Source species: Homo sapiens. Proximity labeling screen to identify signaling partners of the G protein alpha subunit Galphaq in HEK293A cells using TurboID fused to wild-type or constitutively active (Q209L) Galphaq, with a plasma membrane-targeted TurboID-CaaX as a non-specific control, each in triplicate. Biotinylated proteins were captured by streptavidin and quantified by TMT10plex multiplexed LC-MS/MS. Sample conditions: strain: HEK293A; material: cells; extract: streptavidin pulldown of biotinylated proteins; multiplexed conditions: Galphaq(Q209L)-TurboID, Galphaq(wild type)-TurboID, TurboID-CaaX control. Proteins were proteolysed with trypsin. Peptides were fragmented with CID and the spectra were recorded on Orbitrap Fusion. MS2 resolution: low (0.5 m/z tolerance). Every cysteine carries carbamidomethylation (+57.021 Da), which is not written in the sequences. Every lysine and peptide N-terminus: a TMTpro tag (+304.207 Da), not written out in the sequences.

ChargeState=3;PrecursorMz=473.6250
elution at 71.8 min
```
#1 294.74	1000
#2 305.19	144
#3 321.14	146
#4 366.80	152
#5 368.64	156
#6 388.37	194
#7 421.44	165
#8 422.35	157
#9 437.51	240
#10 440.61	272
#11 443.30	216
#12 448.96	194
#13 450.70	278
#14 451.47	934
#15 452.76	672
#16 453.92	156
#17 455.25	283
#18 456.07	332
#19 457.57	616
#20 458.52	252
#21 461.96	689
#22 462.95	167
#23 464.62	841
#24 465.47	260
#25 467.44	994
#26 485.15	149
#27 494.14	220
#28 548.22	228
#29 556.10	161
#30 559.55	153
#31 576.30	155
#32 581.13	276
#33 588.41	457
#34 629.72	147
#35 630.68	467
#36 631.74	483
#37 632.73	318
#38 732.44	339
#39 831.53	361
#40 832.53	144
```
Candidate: AEAVGVHK (0.95)
Elemental formula: C51[13C]14H109N13[15N]4O17
Intensity explained: 27%
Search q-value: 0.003
Protein: Protein ELFN1 (ELFN1, P0C7U0)
Residues: 654-661
Residues the ladder does not order: A1-A3, V4-G5
Explained peaks: 294.74 y2++, 366.80 b5++, 451.47 y1+, 485.15 b7++, 576.30 b3+, 588.41 y2+, 732.44 b5+, 831.53 b6+, 832.53 b6+ M+1